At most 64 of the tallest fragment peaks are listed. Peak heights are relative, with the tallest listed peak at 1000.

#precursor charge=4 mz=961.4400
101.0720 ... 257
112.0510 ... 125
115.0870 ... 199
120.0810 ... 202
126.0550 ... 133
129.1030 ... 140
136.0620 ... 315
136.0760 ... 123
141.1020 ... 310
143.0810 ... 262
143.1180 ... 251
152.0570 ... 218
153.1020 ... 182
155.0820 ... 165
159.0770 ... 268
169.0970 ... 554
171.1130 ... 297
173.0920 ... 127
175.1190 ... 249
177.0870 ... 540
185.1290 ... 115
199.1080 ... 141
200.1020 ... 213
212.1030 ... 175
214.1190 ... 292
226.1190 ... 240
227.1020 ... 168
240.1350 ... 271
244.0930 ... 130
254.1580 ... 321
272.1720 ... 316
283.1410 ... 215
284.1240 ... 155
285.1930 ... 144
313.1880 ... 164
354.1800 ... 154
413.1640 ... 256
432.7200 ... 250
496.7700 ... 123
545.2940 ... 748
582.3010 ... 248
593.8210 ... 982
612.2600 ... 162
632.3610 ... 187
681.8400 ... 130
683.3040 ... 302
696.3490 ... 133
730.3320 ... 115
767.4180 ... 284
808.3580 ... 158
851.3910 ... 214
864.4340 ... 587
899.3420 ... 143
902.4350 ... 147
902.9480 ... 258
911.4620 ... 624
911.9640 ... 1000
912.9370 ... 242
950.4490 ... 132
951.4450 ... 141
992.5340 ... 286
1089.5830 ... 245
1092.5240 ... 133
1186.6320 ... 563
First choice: VAIDSPDKTDEEANEPEGEAQAPTNGTTEQAGAAVTASA [about even]
Matched peaks:
m/z 177.0870: y(2)
m/z 171.1130: b(2)
m/z 159.0770: y(2)-H2O
m/z 101.0720: immonium Q
m/z 143.1180: a(2)
m/z 153.1020: b(2)-H2O

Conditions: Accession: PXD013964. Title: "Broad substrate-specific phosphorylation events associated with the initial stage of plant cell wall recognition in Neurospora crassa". Sample origin: Neurospora crassa. The sample: strain: FGSC 2489; genotype: wild type; medium: Vogel's salts, pre-grown on 2% sucrose; treatment: cellobiose; dose: 0.5%; time: 2 minute; extract: IMAC phosphopeptide enrichment. The digesting enzyme was trypsin. Acquisition instrument: Q Exactive.